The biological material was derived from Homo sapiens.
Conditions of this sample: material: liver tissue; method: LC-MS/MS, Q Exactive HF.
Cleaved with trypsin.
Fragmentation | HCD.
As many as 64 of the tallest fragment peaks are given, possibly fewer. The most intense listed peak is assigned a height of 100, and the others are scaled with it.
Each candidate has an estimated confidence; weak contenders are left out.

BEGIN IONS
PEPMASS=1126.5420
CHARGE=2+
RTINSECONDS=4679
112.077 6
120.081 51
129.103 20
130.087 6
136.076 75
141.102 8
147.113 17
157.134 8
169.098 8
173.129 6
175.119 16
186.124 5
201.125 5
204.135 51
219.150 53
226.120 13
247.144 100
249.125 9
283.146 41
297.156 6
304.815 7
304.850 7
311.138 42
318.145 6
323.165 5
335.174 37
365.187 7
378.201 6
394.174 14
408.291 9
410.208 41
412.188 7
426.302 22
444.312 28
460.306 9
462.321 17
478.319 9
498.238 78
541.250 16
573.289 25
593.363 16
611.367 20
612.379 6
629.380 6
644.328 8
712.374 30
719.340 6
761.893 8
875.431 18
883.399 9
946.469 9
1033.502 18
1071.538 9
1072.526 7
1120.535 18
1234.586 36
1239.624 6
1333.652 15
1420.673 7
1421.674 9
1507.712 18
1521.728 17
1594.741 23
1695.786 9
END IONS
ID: VFYFTSSSVNSSAYTIYMGK
P(correct): 90%
Monoisotopic mass: 2251.0507 Da | Mass error: +8.3 ppm | Share of listed intensity explained: 71% | Bond coverage: 17 of 19 | Order not fixed by the main ion series: V1-F2, T15-I16
Fragment annotation: 120.081 = Imm-F | 129.103 = y1-H2O | 130.087 = y1-NH3 | 136.076 = Imm-Y | 147.113 = y1 | 186.124 = y2-H2O | 204.135 = y2 | 219.150 = a2 | 247.144 = b2 | 249.125 = int FT | 283.146 = int FY-CO | 311.138 = int FY | 318.145 = y3-NH3 | 335.174 = y3 | 378.201 = int YTI | 394.174 = int YFT-H2O | 410.208 = b3 | 412.188 = int YFT | 498.238 = y4 | 712.374 = y6 | 875.431 = y7 | 946.469 = y8 | 1033.502 = y9 | 1120.535 = y10 | 1234.586 = y11 | 1333.652 = y12 | 1420.673 = y13 | 1421.674 = y13 isotope | 1507.712 = y14 | 1594.741 = y15 | 1695.786 = y16